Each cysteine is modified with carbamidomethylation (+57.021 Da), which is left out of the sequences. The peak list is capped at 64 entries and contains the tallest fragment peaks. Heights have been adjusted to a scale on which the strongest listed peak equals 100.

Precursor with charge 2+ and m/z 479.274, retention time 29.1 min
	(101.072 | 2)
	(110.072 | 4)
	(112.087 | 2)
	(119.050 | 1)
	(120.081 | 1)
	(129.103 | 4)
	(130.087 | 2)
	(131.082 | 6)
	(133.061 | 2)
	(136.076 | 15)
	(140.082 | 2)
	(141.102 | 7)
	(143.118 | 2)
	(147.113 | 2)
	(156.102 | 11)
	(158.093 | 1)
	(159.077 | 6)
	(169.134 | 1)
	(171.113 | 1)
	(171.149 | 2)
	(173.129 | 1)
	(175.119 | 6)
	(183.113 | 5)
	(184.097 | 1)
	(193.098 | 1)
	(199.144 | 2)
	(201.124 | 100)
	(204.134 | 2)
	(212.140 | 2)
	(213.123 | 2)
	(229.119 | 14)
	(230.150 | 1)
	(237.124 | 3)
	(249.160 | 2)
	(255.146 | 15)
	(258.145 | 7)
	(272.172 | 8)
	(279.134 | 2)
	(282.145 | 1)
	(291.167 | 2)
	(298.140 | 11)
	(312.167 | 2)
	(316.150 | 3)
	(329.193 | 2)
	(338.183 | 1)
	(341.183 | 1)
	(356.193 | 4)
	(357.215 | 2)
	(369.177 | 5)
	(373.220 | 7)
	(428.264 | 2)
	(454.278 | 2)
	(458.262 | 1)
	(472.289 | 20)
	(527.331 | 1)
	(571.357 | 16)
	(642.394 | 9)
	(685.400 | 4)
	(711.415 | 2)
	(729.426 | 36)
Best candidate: DISAVVTPR [0.99]
Formula: C41H72N12O14
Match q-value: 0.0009
Measured neutral mass: 956.533 Da
Order taken from the database: D1-I2
Annotation: 201.12 is a2, 729.43 is y7, 472.29 is y4, 571.36 is y5, 255.15 is y2-NH3, 229.12 is b2, 298.14 is b3-H2O, 642.39 is y6, 272.17 is y2, 258.15 is internal SAV, 373.22 is y3, 131.08 is internal SA-CO, 159.08 is internal SA, 175.12 is y1, 369.18 is b4-H2O, 356.19 is y3-NH3, 316.15 is b3, 171.15 is internal VV-CO, 454.28 is y4-H2O, 143.12 is internal AV-CO, 711.42 is y7-H2O, 199.14 is internal VV, 357.22 is internal SAVV, 112.09 is imm(R-NH3), 171.11 is internal AV, 158.09 is y1-NH3

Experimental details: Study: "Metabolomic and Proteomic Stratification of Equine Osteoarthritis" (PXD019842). Biological source: Equus caballus. The sample: material: synovial fluid; extract: native (no depletion). enzyme=trypsin. Analysis was carried out on Q Exactive.